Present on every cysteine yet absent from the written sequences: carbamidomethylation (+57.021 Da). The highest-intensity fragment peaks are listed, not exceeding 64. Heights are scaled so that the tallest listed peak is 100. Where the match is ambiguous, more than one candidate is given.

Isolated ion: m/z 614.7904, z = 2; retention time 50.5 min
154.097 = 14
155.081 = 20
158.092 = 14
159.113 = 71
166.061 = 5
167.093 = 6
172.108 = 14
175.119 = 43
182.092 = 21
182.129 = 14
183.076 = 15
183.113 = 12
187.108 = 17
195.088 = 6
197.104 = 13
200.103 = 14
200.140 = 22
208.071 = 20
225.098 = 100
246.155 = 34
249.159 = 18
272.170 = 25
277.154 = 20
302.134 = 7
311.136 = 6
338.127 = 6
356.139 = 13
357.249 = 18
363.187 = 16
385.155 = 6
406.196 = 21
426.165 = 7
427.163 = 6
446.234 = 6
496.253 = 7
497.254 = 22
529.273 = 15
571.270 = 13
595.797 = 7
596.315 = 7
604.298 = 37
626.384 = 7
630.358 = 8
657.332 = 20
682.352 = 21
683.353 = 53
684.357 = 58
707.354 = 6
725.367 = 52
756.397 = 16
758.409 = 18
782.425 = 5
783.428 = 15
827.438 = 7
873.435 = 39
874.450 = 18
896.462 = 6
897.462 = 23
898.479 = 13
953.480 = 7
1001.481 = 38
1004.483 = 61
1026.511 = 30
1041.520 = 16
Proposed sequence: SHMDQALAEAR, secure, 99%
Precursor mass error: -0.3 ppm; Share of listed intensity explained: 28%; Backbone bonds with an ion: 8 of 10; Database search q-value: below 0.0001; Protein match: tRNA-specific adenosine deaminase (tadA, Q5LP67); Protein positions: 5-15; Protein's organism: Ruegeria pomeroyi; Residues whose order the peaks leave open: A6-L7, A8-E9
Ions assigned: 158.09 -> y1-NH3+, 175.12 -> y1+, 197.10 -> a2+, 225.10 -> b2+, 246.16 -> y2+, 338.13 -> b3-H2O+, 356.14 -> b3+, 446.23 -> y4+, 571.27 -> y10++, 630.36 -> y6+, 758.41 -> y7+, 873.44 -> y8+, 1004.48 -> y9+

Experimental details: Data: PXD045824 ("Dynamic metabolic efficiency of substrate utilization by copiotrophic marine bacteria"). Species listed for the study: Alteromonas macleodii and Ruegeria pomeroyi DSS-3. Recorded for this sample: strain: DSS-3; material: cells; medium: acetate. Digestion enzyme: trypsin. Instrument for these spectra: Orbitrap Fusion.